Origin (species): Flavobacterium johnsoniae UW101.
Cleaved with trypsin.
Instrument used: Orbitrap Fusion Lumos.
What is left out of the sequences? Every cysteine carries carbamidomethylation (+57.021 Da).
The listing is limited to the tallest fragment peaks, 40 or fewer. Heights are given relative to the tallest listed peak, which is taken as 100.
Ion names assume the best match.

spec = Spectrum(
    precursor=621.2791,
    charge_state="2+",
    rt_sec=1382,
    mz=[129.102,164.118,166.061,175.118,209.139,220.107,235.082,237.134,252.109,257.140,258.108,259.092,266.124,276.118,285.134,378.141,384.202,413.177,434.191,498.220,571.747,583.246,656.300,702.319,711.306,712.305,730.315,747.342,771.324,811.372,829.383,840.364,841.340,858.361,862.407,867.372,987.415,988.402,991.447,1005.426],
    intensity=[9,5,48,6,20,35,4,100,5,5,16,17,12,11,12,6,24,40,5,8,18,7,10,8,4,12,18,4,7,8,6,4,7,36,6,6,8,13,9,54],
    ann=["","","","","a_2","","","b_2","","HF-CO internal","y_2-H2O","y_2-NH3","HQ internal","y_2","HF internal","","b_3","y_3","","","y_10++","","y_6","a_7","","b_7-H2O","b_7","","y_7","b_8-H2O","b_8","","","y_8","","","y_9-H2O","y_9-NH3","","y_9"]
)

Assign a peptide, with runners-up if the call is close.
VHFSDGSVHQE
Conf.: confident, 99%
Other candidates: nothing close

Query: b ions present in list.
b2, b3, b7 and b8.

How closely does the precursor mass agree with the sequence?
Theoretical m/z 621.2809; mass error -2.9 ppm.